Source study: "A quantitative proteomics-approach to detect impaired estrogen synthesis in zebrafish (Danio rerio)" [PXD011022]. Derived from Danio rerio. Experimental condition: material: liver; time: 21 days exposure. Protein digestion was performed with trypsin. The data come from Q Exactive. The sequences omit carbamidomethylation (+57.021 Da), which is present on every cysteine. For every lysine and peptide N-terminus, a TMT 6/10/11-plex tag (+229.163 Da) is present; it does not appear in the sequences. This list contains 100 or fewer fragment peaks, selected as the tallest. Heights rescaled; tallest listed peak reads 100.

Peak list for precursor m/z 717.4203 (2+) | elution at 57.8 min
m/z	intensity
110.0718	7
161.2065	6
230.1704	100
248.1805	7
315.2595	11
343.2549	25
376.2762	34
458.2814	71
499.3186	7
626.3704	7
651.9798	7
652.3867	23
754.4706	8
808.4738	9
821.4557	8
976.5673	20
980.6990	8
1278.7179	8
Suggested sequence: LDPAGVFEK
How sure: 99%
Could also be: -
Modifications: only the fixed ones | Calculated mass: 1432.8332 Da | Mass error: -5.0 ppm | Matched intensity: 82% | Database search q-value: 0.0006 | Protein: 2,4-dienoyl-CoA reductase [(3E)-enoyl-CoA-producing], mitochondrial (decr1, A0A8M1N0E2) | Species: Danio rerio | Measured neutral mass: 1432.826 Da
Fragment assignments: 376.2762 (y1); 652.3867 (y3); 808.4738 (y5); 976.5673 (y7); 343.2549 (b1); 458.2814 (b2); 626.3704 (b4); 315.2595 (a1); 230.1704 (tag ion)